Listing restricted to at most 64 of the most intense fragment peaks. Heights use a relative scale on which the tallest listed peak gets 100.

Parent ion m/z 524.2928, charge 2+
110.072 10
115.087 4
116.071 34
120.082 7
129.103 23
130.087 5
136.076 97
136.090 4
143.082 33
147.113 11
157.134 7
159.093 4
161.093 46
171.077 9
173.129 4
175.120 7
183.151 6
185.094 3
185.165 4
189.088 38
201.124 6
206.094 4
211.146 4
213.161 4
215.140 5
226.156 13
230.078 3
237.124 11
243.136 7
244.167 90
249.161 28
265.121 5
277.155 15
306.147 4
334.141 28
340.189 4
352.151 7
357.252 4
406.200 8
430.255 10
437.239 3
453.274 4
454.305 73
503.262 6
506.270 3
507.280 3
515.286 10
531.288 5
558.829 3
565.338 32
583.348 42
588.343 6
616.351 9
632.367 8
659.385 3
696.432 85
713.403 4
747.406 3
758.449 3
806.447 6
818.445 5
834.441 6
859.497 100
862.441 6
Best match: STYLEPLPK [0.99]
Formula: C49H78N10O15
Matched intensity: 79%
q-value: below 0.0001
Protein's organism: Nitratidesulfovibrio vulgaris
Fragment assignments: 129.103 y1-H2O, 130.087 y1-NH3, 136.076 Y immonium, 147.113 y1, 161.093 a2, 171.077 b2-H2O, 183.151 PL-CO internal, 189.088 b2, 211.146 PL internal, 215.140 LE-CO internal, 226.156 y2-H2O, 237.124 TY-CO internal, 243.136 LE internal, 244.167 y2, 249.161 YL-CO internal, 265.121 TY internal, 277.155 YL internal, 334.141 b3-H2O, 340.189 LEP internal, 352.151 b3, 357.252 y3, 406.200 YLE internal, 430.255 y7^2+, 437.239 EPLP internal, 453.274 LEPL internal, 454.305 y4, 515.286 precursor-H2O^2+, 565.338 y5-H2O, 583.348 y5, 696.432 y6, 859.497 y7

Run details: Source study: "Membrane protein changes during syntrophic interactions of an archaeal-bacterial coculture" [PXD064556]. The study covers Nitratidesulfovibrio vulgaris str. Hildenborough and Methanococcus maripaludis S2. The proteins had been digested by trypsin. MS instrument: Orbitrap Exploris 480 | fragmentation: HCD.